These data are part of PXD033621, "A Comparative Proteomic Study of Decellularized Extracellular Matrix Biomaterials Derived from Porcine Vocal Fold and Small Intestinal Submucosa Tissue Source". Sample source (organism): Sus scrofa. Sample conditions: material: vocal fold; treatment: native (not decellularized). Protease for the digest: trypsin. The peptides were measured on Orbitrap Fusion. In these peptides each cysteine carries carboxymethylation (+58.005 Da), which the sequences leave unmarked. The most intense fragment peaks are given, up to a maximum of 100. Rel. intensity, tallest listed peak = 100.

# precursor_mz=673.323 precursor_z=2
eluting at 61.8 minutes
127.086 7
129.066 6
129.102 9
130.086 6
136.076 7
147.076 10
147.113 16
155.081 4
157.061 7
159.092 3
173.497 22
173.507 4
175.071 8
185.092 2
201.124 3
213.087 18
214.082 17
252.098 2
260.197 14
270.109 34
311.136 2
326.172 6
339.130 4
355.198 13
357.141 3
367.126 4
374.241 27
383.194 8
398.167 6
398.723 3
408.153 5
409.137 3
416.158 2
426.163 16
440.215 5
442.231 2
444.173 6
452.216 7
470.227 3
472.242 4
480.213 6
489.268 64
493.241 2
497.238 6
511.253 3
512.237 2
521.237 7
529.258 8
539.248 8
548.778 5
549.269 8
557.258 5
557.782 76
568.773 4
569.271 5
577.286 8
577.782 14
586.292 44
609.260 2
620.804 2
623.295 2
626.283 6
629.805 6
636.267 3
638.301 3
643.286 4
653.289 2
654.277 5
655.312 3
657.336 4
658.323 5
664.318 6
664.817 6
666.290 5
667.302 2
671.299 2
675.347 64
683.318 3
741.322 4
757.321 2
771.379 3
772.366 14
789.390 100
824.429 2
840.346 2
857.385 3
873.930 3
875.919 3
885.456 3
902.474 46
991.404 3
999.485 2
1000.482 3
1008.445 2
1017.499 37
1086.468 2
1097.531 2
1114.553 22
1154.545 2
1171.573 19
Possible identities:
1) SSGPDLNWN[+0.9840]NLK | 90%
2) SSGPDLNWNN[+0.9840]LK | 5%
Backbone bonds with an ion: 11 of 11
Neutral mass: 1344.631 Da
Residues whose order the peaks leave open: none
Peaks accounted for (best match): 127.086: internal GP-CO, 129.102: y1-H2O, 130.086: y1-NH3, 147.076: a2, 147.113: y1, 155.081: internal GP, 157.061: b2-H2O, 159.092: Imm-W, 175.071: b2, 185.092: internal PD-CO, 213.087: internal PD, 214.082: b3-H2O, 260.197: y2, 270.109: internal GPD, 311.136: b4-H2O, 326.172: internal PDL, 357.141: internal SGPD, 374.241: y3, 383.194: internal GPDL, 416.158: internal NWN[+0.9840], 426.163: b5-H2O, 440.215: internal PDLN, 444.173: b5, 472.242: y4-NH3, 489.268: y4, 539.248: b6-H2O, 548.778: y9-H2O²⁺, 549.269: y9-NH3²⁺, 557.258: b6, 557.782: y9²⁺, 577.286: y10-H2O²⁺, 577.782: y10-NH3²⁺, 586.292: y10²⁺, 620.804: y11-H2O²⁺, 629.805: y11²⁺, 653.289: b7-H2O, 654.277: b7-NH3, 658.323: y5-NH3, 664.318: precursor-H2O²⁺, 664.817: precursor-NH3²⁺, 671.299: b7, 675.347: y5, 741.322: internal PDLNWN[+0.9840], 772.366: y6-NH3, 789.390: y6, 840.346: b8-NH3, 857.385: b8, 885.456: y7-NH3, 902.474: y7, 999.485: y8-H2O, 1000.482: y8-NH3, 1017.499: y8, 1097.531: y9-NH3, 1114.553: y9, 1154.545: y10-NH3, 1171.573: y10